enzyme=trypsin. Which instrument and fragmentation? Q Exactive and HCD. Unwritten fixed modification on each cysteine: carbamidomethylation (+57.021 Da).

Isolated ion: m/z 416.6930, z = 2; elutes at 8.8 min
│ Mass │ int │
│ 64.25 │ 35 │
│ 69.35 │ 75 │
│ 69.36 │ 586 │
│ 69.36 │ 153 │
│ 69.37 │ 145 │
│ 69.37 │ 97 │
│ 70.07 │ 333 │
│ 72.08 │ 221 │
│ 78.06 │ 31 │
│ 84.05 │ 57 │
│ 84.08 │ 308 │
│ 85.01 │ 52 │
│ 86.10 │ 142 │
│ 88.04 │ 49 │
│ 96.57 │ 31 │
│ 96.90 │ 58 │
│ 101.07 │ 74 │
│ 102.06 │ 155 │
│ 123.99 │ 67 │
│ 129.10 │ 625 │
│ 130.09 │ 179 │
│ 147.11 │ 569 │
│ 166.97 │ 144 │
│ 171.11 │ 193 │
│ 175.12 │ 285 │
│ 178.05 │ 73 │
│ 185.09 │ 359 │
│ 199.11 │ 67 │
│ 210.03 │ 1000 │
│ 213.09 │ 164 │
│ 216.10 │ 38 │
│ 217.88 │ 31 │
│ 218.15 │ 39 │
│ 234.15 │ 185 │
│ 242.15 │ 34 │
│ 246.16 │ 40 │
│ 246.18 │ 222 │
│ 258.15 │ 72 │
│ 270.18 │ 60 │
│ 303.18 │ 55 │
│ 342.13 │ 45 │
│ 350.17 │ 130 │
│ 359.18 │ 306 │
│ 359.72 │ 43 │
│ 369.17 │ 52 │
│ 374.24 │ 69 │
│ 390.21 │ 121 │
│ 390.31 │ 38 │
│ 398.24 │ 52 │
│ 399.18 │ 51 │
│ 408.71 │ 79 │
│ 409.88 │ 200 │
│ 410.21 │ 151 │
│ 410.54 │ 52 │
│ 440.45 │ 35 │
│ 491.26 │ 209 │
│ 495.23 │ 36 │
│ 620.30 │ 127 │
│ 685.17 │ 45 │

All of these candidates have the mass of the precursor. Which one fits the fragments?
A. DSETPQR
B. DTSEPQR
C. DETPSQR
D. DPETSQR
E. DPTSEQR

The answer is DPETSQR, option D. Series b and y, matched ions: 3 for A, 3 for B, 4 for C, 8 for D and 5 for E.

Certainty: confident, 99%
Interpreted peaks: 175.12 [y1], 303.18 [y2], 390.21 [y3], 491.26 [y4], 620.30 [y5], 359.18 [y6²⁺], 213.09 [b2], 342.13 [b3], 350.17 [y6-H2O²⁺], 88.04 [a1], 185.09 [a2], 70.07 [immonium P], 84.05 [immonium E-H2O], 101.07 [immonium Q], 102.06 [immonium E]